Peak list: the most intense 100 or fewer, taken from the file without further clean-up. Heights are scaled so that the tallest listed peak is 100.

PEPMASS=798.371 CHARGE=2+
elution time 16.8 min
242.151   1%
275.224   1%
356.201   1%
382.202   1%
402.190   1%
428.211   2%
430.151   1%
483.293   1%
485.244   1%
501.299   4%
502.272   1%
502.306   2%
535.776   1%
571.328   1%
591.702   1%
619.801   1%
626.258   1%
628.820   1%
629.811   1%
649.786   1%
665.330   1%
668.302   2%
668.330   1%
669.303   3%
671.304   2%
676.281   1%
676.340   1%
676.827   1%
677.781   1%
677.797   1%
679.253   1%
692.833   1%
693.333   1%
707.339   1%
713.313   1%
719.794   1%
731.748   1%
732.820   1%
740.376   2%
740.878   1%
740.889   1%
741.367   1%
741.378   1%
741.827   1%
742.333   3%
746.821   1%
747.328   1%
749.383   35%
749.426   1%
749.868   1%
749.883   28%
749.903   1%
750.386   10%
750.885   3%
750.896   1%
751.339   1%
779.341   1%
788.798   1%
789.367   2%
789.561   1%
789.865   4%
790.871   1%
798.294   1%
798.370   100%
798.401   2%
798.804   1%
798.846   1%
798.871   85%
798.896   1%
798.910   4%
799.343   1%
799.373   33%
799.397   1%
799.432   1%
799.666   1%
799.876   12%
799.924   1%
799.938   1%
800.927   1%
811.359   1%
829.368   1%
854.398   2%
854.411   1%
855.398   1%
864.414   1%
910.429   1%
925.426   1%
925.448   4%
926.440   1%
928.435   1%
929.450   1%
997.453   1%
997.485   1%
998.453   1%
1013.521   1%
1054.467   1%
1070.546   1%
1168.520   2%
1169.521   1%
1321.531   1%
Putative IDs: {"LQGENEKLLS[Phospho]QQE": "95%"}
Modified residues: phosphorylation on S10
Calculated monoisotopic mass: 1594.7240 Da
Intensity explained: 50%
Bond coverage: 5 of 12
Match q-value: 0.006
Species: Homo sapiens
Measured neutral mass: 1594.727 Da
Termini: one end was not made by the enzyme
Peak annotations: 798.37: p++, 749.38: p-H3PO4++, 749.88: p-H3PO4++ isotope, 750.39: p-H3PO4++ 2nd isotope, 789.87: p-NH3++, 925.45: y7, 750.89: p-H3PO4++ 3rd isotope, 789.37: p-H2O++, 671.30: b6, 1168.52: y9, 428.21: b4, 741.83: y12++, 732.82: y12-H2O++, 535.78: y9-H3PO4++, 1070.55: y9-H3PO4, 1054.47: y8, 1169.52: y9 isotope, 677.80: y11++, 692.83: y12-H3PO4++, 242.15: b2, 628.82: y11-H3PO4++, 779.34: y6-H2O, 693.33: y12-H3PO4++ isotope

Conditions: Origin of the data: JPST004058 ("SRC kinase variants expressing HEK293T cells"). Organism(s): Homo sapiens. For digestion, trypsin was used.